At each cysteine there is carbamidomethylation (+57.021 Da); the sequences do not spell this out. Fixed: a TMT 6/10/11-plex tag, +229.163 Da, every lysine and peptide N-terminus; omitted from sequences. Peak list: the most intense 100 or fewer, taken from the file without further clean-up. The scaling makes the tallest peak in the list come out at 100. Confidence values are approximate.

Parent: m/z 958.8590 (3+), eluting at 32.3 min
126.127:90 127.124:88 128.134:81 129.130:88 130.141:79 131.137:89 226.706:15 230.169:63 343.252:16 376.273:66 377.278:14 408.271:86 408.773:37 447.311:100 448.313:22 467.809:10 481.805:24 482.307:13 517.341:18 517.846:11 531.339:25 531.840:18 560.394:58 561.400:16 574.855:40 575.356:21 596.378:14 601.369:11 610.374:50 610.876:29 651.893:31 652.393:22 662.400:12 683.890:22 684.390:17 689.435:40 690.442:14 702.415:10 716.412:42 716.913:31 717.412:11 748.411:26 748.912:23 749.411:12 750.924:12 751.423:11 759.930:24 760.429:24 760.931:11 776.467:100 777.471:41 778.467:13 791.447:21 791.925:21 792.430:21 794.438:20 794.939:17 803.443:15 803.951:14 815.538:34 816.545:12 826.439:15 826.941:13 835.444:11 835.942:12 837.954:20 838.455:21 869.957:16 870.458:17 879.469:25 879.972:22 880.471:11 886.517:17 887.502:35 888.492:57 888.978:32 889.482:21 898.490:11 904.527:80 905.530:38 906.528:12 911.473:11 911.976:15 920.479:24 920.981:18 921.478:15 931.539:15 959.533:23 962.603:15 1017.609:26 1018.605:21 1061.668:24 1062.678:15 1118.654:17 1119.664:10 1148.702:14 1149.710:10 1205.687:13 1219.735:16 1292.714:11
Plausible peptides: {"LKDFVSAM[Oxidation]ESSSTIQSEIAK": 0.99}
Calculated mass: 2873.5665 Da | Explained intensity: 76% | Cleavages seen: 18 of 19 | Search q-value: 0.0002 | Protein match: Serine hydroxymethyltransferase 1, mitochondrial (SHM1, Q9SZJ5) | Location: 472-491 | Taxon: Arabidopsis thaliana | Observed mass: 2873.555 Da | Order taken from the database: K2-D3
Matched peaks:
126.127,reporter
127.124,reporter
128.134,reporter
129.130,reporter
130.141,reporter
131.137,reporter
230.169,cleaved tag
343.252,b1
376.273,y1
377.278,y1 isotope
408.271,b3++
408.773,b3++ isotope
447.311,y2
448.313,y2 isotope
481.805,b4++
482.307,b4++ isotope
531.339,b5++
531.840,b5++ isotope
560.394,y3
561.400,y3 isotope
574.855,b6++
575.356,b6++ isotope
601.369,b7-H2O++
610.374,b7++
610.876,b7++ isotope
683.890,b8++
684.390,b8++ isotope
689.435,y4
690.442,y4 isotope
748.411,b9++
748.912,b9++ isotope
749.411,b9++ 2nd isotope
776.467,y5
777.471,y5 isotope
778.467,y5 2nd isotope
791.925,b10++
792.430,b10++ isotope
815.538,b3
816.545,b3 isotope
826.439,b11-H2O++
826.941,b11-H2O++ isotope
835.444,b11++
835.942,b11++ isotope
869.957,b12-H2O++
870.458,b12-H2O++ isotope
886.517,y6-H2O
887.502,y6-NH3
904.527,y6
905.530,y6 isotope
906.528,y6 2nd isotope
920.479,b13-H2O++
920.981,b13-H2O++ isotope
921.478,b13-H2O++ 2nd isotope
962.603,b4
1017.609,y7
1018.605,y7 isotope
1061.668,b5
1062.678,b5 isotope
1118.654,y8
1119.664,y8 isotope
1148.702,b6
1149.710,b6 isotope
1205.687,y9
1219.735,b7
1292.714,y10

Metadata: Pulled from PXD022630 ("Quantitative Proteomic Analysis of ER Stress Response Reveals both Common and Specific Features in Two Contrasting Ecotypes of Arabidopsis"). Sample from Arabidopsis thaliana. Conditions of this sample: material: whole seedlings. The peptides result from digestion with trypsin. Mass spectrometer Q Exactive, fragmentation HCD.